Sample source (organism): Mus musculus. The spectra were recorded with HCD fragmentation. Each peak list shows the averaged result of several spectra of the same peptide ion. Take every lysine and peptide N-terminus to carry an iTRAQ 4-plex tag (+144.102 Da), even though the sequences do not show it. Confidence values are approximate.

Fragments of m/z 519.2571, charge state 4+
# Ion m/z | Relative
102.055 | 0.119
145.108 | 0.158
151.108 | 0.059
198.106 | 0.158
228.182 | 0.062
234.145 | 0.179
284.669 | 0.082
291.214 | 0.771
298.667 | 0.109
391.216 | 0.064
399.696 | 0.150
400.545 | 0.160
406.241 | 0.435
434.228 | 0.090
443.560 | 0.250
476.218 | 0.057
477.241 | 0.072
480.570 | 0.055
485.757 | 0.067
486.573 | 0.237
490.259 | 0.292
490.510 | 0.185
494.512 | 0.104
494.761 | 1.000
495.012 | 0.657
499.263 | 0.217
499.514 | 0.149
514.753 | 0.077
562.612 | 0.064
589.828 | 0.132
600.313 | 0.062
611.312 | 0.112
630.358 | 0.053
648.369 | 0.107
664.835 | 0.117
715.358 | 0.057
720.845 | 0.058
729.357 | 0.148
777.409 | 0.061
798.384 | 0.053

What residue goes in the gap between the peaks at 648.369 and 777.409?
With a residue mass of 129.043, glutamate (E) matches the gap of 129.040.

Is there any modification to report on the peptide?
Yes - phosphorylation on S3.

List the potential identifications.
1) RPS[Phospho]ESDKEEELDK (very high, 98%)

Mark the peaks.
E immonium (102.06) | cleaved tag (145.11) | b1^2 (151.11) | b3-H3PO4^2 (234.15) | y1 (291.21) | b4-H3PO4^2 (298.67) | b6-H3PO4^2 (399.70) | y2 (406.24) | b9^3 (476.22) | p-H3PO4^4 (494.76) | p-H3PO4^4 13C (495.01) | p-H2O^4 (514.75) | y7^2 (589.83) | b8-H3PO4^2 (600.31) | y4-H2O (630.36) | y4 (648.37) | b9-H3PO4^2 (664.84) | b10-H3PO4^2 (729.36) | y5 (777.41) | b6-H3PO4 (798.38)

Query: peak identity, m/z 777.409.
Peak at m/z 777.409, assigned y5: the last 5 residues (EELDK), charge 1+.

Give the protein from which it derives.
A-kinase anchor protein 12 (Akap12, Q9WTQ5), residues 611 to 623.